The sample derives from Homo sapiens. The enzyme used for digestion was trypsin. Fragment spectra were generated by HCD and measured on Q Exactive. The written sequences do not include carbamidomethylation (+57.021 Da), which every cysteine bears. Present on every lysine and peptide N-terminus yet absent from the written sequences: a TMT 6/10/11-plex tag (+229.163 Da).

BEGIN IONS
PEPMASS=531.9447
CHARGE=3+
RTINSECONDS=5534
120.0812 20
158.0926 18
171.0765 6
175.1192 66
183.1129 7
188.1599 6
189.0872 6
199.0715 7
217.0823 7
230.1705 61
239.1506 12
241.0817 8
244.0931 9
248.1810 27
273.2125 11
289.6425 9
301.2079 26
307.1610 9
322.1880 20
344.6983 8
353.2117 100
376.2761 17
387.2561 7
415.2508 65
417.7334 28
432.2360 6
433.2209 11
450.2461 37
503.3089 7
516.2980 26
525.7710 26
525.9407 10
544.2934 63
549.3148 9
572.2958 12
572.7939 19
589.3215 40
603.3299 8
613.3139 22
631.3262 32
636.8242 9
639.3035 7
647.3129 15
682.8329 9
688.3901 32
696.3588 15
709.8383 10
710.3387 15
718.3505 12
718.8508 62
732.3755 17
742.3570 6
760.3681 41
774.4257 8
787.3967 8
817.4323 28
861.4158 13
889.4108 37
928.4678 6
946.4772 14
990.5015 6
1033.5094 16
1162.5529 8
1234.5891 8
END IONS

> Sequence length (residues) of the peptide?
It has 11 residues.

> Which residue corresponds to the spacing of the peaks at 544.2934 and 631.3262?
The distance between the peaks is 87.0328, which fits the residue mass of serine (S), 87.0320.

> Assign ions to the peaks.
- 175.1192: y1
- 322.1880: y2
- 450.2461: y3
- 353.2117: y5^2
- 417.7334: y6^2
- 525.7710: y8^2
- 647.3129: y10^2
- 301.2079: b1
- 415.2508: b2
- 544.2934: b3
- 631.3262: b4
- 760.3681: b5
- 889.4108: b6
- 572.7939: b8^2
- 636.8242: b9^2
- 158.0926: y1-17
- 432.2360: y3-18
- 433.2209: y3-17
- 589.3215: y4-17
- 688.3901: y5-17
- 344.6983: y5-17^2
- 817.4323: y6-17
- 946.4772: y7-17
- 1033.5094: y8-17
- 1162.5529: y9-17
- 613.3139: b4-18
- 742.3570: b5-18
- 273.2125: a1
- 387.2561: a2
- 516.2980: a3
- 603.3299: a4
- 732.3755: a5
- 861.4158: a6
- 525.9407: precursor-18^3
- 189.0872: int(ES-28)
- 199.0715: int(ES-18)
- 217.0823: int(ES)
- 244.0931: int(NE)
- 120.0812: immonium F
- 230.1705: tag ion

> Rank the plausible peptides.
1. ANESEEVRQFR	99%

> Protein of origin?
Calpain small subunit 1 (CAPNS1, P04632), residues 92 to 102.

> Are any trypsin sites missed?
1 left uncut: after R8.

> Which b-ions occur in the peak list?
b1, b2, b3, b4, b5, b6, b8 and b9.

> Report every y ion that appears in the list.
y1, y2, y3, y5, y6, y8 and y10.